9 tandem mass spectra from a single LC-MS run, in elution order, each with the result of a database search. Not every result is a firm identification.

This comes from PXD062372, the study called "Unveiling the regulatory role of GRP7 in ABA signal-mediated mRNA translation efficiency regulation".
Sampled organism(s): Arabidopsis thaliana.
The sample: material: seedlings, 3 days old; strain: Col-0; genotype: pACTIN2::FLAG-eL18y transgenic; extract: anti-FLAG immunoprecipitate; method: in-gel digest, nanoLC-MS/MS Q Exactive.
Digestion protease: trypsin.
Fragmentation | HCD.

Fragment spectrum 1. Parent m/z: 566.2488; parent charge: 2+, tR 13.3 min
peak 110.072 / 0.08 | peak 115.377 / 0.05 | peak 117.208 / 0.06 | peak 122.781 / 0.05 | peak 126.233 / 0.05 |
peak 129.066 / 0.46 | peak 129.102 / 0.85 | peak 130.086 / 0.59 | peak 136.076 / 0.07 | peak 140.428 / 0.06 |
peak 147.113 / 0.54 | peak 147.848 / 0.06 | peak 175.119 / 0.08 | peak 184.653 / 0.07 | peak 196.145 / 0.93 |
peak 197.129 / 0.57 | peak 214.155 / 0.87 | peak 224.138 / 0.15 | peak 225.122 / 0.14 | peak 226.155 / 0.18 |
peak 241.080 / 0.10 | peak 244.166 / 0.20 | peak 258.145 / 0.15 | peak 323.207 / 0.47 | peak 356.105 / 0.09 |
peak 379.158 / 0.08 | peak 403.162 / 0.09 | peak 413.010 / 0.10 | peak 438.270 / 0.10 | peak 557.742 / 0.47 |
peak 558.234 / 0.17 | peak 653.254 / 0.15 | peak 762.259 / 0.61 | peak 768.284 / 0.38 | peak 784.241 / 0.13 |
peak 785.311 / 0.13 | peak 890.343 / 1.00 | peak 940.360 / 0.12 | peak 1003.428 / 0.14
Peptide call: QIGAYDDAEK and a sodium ion in place of a proton (+21.982 Da), position not fixed by the fragments
How sure: 0.40
Not ruled out: something else (confidence 0.60)
Assignments: 129.066 (internal GA), 129.102 (y1-H2O), 130.086 (y1-NH3), 136.076 (imm Y), 147.113 (y1), 214.155 (a2), 224.138 (b2-H2O), 225.122 (b2-NH3), 258.145 (y2-H2O), 557.742 (precursor-NH3++), 653.254 (b6-NH3), 768.284 (b7-NH3), 785.311 (b7), 890.343 (y8), 1003.428 (y9)

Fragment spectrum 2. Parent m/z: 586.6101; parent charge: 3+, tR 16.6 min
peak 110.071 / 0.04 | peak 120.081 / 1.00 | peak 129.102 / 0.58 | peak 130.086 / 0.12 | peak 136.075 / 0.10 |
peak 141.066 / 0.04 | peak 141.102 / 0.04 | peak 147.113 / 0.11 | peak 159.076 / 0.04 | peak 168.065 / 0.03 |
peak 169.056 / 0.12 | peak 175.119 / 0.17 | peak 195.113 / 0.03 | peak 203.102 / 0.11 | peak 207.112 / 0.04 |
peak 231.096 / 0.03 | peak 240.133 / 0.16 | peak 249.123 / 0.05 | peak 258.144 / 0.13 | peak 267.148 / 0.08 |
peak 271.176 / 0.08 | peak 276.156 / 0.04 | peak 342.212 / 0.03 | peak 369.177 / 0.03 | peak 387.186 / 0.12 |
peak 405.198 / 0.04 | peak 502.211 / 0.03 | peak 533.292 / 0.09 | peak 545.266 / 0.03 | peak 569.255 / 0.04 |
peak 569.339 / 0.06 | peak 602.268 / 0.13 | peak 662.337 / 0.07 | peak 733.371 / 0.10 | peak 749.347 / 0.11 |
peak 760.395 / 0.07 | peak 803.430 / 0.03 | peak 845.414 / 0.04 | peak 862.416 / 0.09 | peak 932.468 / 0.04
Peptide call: KTEGE[Carbamidomethyl]FFEAEKEEK
How sure: 0.30
Not ruled out: KTE[Carbamidomethyl]GEFFEAEKEEK (confidence 0.30); [Carbamidomethyl]-KTEGEFFEAEKEEK (confidence 0.10); something else (confidence 0.30)
The site of the modification is ambiguous.
Assignments under the best match: 120.081 (imm F), 129.102 (y1-H2O), 130.086 (y1-NH3), 147.113 (y1), 203.102 (y3++), 231.096 (internal TE), 258.144 (y2-H2O), 267.148 (y4++), 276.156 (y2), 387.186 (y3-H2O), 405.198 (y3), 533.292 (y4), 602.268 (b5), 662.337 (y5), 733.371 (y6), 749.347 (b6), 862.416 (y7)

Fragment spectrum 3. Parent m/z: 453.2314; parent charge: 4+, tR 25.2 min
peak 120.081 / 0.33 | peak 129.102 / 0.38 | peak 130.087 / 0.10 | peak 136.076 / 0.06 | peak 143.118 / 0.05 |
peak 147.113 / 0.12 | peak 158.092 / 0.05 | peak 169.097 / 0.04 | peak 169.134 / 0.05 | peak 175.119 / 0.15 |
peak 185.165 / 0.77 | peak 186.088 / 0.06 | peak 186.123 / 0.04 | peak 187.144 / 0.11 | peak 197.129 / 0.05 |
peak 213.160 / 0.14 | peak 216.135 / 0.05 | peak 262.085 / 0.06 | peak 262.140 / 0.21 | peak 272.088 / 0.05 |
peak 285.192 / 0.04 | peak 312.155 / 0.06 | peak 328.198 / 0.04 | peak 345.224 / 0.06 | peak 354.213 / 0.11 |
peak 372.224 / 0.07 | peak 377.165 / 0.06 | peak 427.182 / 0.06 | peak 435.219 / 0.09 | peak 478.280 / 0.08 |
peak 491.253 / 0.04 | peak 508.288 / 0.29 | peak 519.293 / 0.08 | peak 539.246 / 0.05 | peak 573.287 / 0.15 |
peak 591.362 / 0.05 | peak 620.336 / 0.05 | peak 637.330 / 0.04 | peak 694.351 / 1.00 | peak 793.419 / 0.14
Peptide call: KGVSFTIDC[Propionamide]SKPVDDK
How sure: 0.70
Not ruled out: something else (confidence 0.30)
Assignments: 120.081 (imm F), 129.102 (y1-H2O), 130.087 (y1-NH3), 147.113 (y1), 169.097 (b2-NH3), 186.123 (b2), 262.140 (y2), 285.192 (b3), 312.155 (internal PVD), 354.213 (b4-H2O), 372.224 (b4), 377.165 (y3), 427.182 (internal PVDD), 519.293 (b5), 539.246 (y9++), 573.287 (y5), 620.336 (b6)

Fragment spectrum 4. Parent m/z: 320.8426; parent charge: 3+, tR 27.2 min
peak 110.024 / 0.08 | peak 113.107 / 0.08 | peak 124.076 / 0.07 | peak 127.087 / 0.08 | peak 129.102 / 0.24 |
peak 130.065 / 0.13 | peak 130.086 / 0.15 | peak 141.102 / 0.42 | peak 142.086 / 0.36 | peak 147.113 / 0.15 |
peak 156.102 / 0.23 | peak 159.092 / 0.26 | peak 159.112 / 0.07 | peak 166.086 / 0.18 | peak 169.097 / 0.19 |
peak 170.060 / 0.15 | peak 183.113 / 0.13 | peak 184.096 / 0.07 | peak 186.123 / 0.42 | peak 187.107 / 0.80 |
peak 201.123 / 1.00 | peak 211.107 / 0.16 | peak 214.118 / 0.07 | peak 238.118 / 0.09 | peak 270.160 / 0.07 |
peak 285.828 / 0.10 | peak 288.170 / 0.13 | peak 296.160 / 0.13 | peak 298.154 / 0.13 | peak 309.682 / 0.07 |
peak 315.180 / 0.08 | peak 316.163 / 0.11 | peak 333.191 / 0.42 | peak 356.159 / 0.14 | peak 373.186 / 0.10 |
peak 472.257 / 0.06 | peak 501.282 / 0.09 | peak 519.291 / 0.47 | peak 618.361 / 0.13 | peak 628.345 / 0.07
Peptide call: DINVK[Carboxymethyl]WK
How sure: 0.75
Not ruled out: something else (confidence 0.25)
Assignments: 129.102 (y1-H2O), 130.086 (y1-NH3), 147.113 (y1), 159.092 (imm W), 201.123 (a2), 211.107 (b2-H2O), 309.682 (y4++), 315.180 (y2-H2O), 316.163 (y2-NH3), 333.191 (y2), 472.257 (internal VK[Carboxymethyl]W), 501.282 (y3-H2O), 519.291 (y3), 618.361 (y4)

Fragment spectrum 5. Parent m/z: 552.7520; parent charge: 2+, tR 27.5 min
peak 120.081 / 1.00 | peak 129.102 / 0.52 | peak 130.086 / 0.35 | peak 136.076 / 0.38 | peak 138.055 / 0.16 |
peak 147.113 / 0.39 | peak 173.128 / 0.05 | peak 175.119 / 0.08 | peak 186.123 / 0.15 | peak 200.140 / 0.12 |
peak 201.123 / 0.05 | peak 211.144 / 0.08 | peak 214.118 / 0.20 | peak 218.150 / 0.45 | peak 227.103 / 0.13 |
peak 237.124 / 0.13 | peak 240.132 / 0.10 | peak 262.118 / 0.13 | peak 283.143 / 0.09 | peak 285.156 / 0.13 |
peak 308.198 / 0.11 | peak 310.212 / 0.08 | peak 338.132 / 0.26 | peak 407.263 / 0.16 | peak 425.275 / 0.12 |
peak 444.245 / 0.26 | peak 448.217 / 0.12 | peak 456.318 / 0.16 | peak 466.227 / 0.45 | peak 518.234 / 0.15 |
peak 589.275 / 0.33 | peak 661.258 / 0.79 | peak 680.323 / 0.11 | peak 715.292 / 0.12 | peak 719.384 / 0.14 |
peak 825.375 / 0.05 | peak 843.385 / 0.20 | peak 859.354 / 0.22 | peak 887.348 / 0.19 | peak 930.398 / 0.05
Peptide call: GGFYVDPEAK with a sodium ion in place of a proton (+21.982 Da); the site is not settled
How sure: 0.90
Not ruled out: none
Assignments: 120.081 (imm F), 129.102 (y1-H2O), 130.086 (y1-NH3), 136.076 (imm Y), 147.113 (y1), 200.140 (y2-H2O), 201.123 (y2-NH3), 218.150 (y2), 227.103 (internal PE), 262.118 (b3), 444.245 (y4), 661.258 (b6), 680.323 (y6), 825.375 (y7-H2O), 843.385 (y7), 859.354 (a8), 887.348 (b8)

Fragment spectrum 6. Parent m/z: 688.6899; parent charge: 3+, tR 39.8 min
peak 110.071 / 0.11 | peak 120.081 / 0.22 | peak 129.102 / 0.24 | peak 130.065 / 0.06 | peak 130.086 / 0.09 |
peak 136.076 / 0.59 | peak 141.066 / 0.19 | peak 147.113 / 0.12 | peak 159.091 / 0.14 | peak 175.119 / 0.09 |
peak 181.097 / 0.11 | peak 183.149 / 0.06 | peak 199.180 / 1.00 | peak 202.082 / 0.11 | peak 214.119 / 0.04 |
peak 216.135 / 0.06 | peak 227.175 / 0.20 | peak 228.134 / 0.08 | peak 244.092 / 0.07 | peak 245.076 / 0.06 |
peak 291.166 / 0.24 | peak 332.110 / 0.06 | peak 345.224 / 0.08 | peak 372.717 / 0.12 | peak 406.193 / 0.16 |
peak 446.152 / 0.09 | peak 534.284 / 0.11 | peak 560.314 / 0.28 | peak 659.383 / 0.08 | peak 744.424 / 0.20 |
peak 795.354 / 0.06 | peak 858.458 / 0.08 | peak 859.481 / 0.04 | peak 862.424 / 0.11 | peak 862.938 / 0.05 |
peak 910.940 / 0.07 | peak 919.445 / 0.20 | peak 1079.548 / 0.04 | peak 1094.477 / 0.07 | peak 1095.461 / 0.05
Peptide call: IINSDEVQSVVNPIKDGSK with a sodium ion in place of a proton (+21.982 Da); the site is not settled
How sure: 0.40
Not ruled out: something else (confidence 0.60)
Assignments: 129.102 (y1-H2O), 130.086 (y1-NH3), 147.113 (y1), 199.180 (a2), 202.082 (internal NS), 214.119 (internal VN), 216.135 (y2-H2O), 227.175 (b2), 228.134 (internal IN), 291.166 (y3), 372.717 (y7++), 406.193 (y4), 534.284 (y5), 744.424 (y7), 858.458 (y8), 862.424 (y16++), 910.940 (y17-NH3++), 919.445 (y17++)

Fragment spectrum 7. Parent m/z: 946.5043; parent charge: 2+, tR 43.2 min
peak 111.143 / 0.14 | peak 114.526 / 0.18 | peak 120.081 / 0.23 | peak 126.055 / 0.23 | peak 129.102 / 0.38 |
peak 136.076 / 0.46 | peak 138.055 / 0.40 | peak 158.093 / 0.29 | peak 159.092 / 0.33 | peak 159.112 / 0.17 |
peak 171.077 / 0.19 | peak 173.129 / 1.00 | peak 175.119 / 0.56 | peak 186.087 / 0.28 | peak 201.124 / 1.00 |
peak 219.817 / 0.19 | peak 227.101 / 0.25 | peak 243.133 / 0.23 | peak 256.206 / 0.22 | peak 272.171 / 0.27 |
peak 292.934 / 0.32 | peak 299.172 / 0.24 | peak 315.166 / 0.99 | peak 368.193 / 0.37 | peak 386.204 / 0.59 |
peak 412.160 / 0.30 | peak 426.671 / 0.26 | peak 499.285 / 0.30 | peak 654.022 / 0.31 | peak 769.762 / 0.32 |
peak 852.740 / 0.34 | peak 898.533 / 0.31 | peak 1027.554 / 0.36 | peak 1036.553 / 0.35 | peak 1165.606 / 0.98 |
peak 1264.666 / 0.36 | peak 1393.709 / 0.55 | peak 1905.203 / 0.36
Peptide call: TVNALEVELQAQH[Carbamidomethyl]NLR
How sure: 0.65
Not ruled out: something else (confidence 0.35)
Assignments: 158.093 (y1-NH3), 173.129 (a2), 175.119 (y1), 186.087 (internal NA), 201.124 (b2), 243.133 (internal LE), 299.172 (internal NAL), 315.166 (b3), 368.193 (b4-H2O), 386.204 (b4), 499.285 (b5), 1036.553 (y8), 1165.606 (y9), 1264.666 (y10), 1393.709 (y11)

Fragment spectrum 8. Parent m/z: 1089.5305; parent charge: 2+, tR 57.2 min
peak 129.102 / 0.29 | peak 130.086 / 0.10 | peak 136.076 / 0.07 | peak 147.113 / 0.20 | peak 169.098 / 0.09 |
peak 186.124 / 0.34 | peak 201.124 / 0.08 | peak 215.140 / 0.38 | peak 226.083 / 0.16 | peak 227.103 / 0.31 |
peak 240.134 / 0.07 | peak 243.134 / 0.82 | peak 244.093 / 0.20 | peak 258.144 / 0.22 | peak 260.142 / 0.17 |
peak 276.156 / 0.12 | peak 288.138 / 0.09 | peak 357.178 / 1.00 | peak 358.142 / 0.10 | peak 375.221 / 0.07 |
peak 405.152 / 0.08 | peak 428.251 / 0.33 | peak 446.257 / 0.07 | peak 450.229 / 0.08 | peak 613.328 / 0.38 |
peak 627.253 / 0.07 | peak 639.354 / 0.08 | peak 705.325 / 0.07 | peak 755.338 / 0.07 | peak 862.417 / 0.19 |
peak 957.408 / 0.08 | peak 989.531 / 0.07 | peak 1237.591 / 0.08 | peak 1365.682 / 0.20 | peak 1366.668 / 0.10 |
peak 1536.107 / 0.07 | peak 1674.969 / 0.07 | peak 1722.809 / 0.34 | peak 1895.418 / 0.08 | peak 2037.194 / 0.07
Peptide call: IENVPEMPLVVSDSAEAVEK plus a sodium ion in place of a proton (+21.982 Da), site not determined
How sure: 0.40
Not ruled out: something else (confidence 0.60)
Assignments: 129.102 (y1-H2O), 130.086 (y1-NH3), 147.113 (y1), 215.140 (a2), 226.083 (internal EN-H2O), 227.103 (internal PE), 243.134 (b2), 244.093 (internal EN), 258.144 (y2-H2O), 276.156 (y2), 357.178 (b3), 358.142 (internal PEM), 375.221 (y3), 428.251 (y4-H2O), 446.257 (y4), 957.408 (y9), 1365.682 (y13), 1722.809 (y16)

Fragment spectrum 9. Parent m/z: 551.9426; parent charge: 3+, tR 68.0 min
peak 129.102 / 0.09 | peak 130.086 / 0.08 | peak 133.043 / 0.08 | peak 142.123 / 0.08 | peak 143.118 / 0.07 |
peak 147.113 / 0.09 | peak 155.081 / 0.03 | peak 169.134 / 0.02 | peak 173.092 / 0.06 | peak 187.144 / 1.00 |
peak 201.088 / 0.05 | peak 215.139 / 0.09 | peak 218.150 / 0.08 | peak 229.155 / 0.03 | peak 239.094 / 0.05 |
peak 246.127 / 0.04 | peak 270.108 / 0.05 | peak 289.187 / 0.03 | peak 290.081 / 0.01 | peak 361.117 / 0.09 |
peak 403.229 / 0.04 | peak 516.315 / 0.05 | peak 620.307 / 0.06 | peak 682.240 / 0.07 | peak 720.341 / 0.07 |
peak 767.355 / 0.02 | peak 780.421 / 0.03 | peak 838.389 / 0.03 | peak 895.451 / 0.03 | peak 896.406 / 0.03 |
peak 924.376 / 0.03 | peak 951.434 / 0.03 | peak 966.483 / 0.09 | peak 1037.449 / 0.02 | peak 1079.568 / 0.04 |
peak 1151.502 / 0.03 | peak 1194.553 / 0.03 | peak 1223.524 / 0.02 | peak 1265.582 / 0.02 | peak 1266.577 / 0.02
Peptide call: TIAEC[Carbamidomethyl]LADELINAAK plus a sodium ion in place of a proton (+21.982 Da), site not determined
How sure: 0.90
Not ruled out: none
Assignments: 129.102 (y1-H2O), 130.086 (y1-NH3), 133.043 (imm C(cam)), 147.113 (y1), 173.092 (internal AE-CO), 187.144 (a2), 201.088 (internal AE), 215.139 (b2), 218.150 (y2), 289.187 (y3), 290.081 (internal EC[Carbamidomethyl]), 361.117 (internal AEC[Carbamidomethyl]), 403.229 (y4), 516.315 (y5), 620.307 (y11++), 720.341 (y13++), 780.421 (y7), 895.451 (y8), 966.483 (y9), 1079.568 (y10)